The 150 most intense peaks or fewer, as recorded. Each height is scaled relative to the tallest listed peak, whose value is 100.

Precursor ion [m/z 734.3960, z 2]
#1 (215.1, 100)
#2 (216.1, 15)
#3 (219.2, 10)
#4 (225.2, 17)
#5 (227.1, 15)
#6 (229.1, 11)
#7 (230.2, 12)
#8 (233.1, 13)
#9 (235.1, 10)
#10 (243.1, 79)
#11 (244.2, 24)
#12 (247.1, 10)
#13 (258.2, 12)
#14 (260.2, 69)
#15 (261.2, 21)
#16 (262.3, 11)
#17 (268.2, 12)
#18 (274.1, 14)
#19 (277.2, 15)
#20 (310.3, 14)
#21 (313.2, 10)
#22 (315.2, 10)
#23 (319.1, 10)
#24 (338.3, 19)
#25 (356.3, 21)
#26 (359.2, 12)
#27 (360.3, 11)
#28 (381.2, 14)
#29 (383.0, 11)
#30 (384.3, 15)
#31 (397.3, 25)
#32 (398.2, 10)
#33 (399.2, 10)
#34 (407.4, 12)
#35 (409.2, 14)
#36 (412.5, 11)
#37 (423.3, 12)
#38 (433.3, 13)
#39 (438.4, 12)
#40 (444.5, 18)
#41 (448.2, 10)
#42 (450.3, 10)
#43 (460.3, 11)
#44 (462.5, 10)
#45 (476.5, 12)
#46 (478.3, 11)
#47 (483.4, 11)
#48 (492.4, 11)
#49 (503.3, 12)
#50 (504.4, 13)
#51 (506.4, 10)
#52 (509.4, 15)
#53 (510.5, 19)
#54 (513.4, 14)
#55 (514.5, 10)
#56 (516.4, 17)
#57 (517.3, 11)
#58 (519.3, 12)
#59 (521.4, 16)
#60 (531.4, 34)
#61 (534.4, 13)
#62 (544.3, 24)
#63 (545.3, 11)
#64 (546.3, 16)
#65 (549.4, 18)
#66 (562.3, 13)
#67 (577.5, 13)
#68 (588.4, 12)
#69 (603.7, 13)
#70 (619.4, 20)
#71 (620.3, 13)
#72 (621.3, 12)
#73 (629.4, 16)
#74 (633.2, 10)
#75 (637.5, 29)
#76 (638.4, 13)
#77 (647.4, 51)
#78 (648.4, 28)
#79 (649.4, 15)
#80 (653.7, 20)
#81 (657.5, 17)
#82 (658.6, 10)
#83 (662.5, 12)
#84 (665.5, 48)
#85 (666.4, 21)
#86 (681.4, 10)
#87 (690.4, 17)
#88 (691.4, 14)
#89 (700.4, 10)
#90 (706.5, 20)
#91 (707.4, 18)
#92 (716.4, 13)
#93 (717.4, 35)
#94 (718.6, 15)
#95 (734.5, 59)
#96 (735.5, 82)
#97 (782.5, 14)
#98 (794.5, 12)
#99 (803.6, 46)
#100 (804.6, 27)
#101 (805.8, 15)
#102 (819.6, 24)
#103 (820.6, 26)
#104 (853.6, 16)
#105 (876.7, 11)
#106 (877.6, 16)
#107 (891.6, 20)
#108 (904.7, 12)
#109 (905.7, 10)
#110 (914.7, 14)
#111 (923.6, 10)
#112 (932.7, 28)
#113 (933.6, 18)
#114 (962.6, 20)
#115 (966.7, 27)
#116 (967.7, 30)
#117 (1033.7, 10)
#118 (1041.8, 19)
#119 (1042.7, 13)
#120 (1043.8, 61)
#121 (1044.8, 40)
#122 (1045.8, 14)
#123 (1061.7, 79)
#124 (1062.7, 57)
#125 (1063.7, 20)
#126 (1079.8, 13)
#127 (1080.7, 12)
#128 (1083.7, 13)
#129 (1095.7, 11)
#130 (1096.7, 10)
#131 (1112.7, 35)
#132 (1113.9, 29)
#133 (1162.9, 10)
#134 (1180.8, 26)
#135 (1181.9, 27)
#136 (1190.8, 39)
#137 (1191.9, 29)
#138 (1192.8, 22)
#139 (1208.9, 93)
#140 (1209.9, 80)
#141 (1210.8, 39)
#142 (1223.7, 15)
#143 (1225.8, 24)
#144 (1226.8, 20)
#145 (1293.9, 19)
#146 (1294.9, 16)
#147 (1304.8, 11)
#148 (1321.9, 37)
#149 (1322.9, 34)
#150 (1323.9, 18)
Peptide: ELLATHPGLEFLQ
Conf.: 0.99
Modifications: none; Chemical formula: C68H106N16O20; Cleavages seen: 10 of 12; Residues the ladder does not order: E1-L2, T5-H6
Marked peaks:
y2 +LQ	260.2
y3 +F	407.4
y6 +GLE	706.5
y7 +P	803.6
y9 +TH	1041.8
y10 +A	1112.7
y11 +L	1225.8
b2 +EL	243.1
b6	665.5
b8 +PG	819.6
b9 +L	932.7
b10 +E	1061.7
b10^2+	531.4
b11 +F	1208.9
b12 +L	1321.9
y4-NH3	519.3
b2-H2O	225.2
b3-H2O	338.3
b5-H2O	510.5
b9-H2O	914.7
b6 iso1	666.4
y7 iso1	804.6
b9 iso1	933.6
y9 iso1	1042.7
b10 iso1	1062.7
y10 iso1	1113.9
b11 iso1	1209.9
y11 iso1	1226.8
b12 iso1	1322.9

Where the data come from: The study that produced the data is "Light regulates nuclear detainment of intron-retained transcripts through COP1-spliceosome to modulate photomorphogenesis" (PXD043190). Source organism: Arabidopsis thaliana. Recorded for this sample: genotype: DCS4 overexpression (Flag tag); treatment: immunoprecipitation bait DCS4 (Flag tag). Protein cleavage by trypsin. The instrument in this experiment was Orbitrap Fusion; ions were fragmented by HCD. The fragment scans are low resolution (about ±0.5 m/z).